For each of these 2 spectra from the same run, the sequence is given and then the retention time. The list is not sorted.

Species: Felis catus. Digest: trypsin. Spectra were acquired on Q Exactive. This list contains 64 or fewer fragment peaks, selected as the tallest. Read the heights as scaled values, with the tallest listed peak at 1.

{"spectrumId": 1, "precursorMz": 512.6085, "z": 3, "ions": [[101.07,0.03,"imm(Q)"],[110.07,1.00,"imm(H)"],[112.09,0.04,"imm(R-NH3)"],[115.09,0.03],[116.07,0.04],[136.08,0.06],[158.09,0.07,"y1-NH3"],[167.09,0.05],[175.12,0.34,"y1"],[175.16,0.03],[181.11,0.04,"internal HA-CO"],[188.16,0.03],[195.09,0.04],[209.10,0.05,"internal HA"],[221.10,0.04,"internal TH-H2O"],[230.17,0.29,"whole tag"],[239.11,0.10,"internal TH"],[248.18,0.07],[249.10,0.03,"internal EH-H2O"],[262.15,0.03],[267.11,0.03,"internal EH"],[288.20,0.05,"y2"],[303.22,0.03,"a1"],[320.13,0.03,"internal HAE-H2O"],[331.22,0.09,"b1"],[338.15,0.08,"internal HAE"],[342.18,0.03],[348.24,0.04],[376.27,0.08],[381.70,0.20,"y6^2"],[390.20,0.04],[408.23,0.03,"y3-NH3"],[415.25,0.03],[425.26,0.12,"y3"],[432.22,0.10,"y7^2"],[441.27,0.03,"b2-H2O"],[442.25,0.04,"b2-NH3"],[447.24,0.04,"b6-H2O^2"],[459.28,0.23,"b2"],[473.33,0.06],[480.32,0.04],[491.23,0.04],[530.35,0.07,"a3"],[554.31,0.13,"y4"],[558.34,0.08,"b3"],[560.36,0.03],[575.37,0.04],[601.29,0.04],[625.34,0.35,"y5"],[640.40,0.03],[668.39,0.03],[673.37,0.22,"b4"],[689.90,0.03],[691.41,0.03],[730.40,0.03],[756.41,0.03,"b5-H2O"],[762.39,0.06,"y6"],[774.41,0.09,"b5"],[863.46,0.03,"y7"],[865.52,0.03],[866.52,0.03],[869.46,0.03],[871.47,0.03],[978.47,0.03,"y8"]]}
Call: (tmt)-TQVN(deam)THAEHLR
P(correct): 99%
RT (min): 43.0

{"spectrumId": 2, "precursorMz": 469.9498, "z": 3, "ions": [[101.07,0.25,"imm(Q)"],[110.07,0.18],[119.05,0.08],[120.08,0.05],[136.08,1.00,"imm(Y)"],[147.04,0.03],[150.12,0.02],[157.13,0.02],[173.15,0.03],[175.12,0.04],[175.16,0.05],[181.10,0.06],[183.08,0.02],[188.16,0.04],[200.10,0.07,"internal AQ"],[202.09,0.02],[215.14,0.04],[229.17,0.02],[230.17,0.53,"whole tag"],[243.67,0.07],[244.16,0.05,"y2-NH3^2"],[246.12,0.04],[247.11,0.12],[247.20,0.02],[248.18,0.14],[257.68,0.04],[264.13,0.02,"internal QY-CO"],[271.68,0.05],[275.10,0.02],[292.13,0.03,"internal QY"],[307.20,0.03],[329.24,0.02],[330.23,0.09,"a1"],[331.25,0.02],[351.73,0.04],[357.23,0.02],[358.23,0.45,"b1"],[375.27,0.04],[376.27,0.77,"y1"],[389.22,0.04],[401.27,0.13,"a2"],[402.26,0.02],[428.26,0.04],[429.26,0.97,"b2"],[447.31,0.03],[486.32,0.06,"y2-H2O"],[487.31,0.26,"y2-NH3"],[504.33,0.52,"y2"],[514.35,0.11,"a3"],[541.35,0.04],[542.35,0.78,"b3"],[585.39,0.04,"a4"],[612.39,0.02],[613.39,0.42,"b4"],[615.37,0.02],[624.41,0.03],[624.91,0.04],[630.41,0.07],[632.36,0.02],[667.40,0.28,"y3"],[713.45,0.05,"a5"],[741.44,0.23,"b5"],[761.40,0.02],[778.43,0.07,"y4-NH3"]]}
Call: (tmt)-QALAQYQK(tmt)
P(correct): 99%
RT (min): 59.4